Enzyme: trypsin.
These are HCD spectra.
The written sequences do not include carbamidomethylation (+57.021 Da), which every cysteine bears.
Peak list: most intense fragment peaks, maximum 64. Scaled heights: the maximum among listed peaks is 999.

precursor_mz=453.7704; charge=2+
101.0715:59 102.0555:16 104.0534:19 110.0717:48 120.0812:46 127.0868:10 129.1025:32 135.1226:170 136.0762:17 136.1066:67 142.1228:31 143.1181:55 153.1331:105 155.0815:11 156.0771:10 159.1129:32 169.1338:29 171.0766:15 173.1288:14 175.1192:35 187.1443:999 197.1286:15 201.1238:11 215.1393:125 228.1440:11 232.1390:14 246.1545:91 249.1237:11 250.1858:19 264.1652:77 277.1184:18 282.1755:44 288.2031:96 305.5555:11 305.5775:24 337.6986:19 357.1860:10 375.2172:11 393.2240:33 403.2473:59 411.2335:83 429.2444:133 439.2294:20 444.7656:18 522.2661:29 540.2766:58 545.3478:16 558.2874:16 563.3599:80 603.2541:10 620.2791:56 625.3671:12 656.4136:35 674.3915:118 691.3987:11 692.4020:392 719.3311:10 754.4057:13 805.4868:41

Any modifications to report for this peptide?
Yes (a heavy SILAC label on K4 and a heavy SILAC label on K7).

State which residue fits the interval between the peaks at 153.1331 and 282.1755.
gap=129.0424; residue=glutamate (E); residue mass=129.0426

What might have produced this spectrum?
TIEK[+6.0201]FEK[+6.0201] 99%

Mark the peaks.
153.1331 (y1), 282.1755 (y2), 429.2444 (y3), 563.3599 (y4), 692.4020 (y5), 805.4868 (y6), 403.2473 (y6++), 215.1393 (b2), 625.3671 (b5), 754.4057 (b6), 135.1226 (y1-H2O), 136.1066 (y1-NH3), 264.1652 (y2-H2O), 411.2335 (y3-H2O), 545.3478 (y4-H2O), 674.3915 (y5-H2O), 337.6986 (y5-H2O++), 197.1286 (b2-H2O), 187.1443 (a2), 444.7656 (prec-H2O++), 249.1237 (internal-FE-CO), 277.1184 (internal-FE), 540.2766 (internal-EK[+6.0201]FE), 102.0555 (immonium E), 120.0812 (immonium F)

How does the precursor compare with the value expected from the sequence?
Against the calculated m/z of 453.7703, the error is +0.2 ppm.

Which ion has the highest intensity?
At m/z 187.1443 the ion is a2, which denotes the first 2 residues (TI), charge 1+, minus CO.